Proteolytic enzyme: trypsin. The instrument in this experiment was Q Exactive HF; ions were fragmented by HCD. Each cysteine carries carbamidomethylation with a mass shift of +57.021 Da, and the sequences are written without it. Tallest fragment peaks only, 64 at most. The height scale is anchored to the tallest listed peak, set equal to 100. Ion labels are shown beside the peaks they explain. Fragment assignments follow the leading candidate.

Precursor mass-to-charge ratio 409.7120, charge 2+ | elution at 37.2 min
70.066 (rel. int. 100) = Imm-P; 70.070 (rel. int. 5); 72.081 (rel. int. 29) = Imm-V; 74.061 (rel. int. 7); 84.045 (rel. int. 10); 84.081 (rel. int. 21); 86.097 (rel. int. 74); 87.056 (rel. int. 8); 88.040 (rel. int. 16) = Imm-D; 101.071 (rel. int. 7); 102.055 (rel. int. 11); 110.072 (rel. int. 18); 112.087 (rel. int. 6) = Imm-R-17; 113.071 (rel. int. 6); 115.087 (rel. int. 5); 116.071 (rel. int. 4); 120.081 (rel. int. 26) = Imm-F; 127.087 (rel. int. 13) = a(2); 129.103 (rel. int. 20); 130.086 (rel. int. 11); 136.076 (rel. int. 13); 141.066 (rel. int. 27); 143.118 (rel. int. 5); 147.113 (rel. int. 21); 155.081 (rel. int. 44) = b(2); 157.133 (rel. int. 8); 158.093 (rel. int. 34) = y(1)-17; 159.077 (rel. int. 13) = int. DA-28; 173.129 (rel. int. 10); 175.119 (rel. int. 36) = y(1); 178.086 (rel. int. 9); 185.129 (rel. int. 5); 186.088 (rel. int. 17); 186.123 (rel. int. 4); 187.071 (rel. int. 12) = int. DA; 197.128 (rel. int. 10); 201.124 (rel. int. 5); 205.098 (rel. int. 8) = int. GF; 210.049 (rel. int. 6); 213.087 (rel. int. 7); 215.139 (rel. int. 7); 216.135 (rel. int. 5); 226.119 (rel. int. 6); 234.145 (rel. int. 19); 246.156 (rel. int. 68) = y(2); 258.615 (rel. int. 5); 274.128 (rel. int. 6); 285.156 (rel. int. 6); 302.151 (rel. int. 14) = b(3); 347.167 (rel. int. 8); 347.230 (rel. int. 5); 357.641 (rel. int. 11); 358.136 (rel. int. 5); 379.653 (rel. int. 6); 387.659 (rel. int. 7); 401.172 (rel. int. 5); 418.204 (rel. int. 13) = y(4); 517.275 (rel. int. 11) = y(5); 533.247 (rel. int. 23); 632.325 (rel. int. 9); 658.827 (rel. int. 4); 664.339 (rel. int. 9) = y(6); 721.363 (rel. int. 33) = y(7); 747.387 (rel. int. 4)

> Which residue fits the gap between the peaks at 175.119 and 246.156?
The residue matching the gap of 71.037 is alanine (A), residue mass 71.037.

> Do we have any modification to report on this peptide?
No reportable modification.

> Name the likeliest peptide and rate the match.
PGFVGDAR (0.99)

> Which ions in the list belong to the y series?
y1, y2, y4, y5, y6 and y7.

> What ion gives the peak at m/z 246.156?
Peak m/z 246.156 -> y(2): the last 2 residues (AR), charge 1+.

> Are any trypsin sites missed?
No, none.

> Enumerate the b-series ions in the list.
b2 and b3.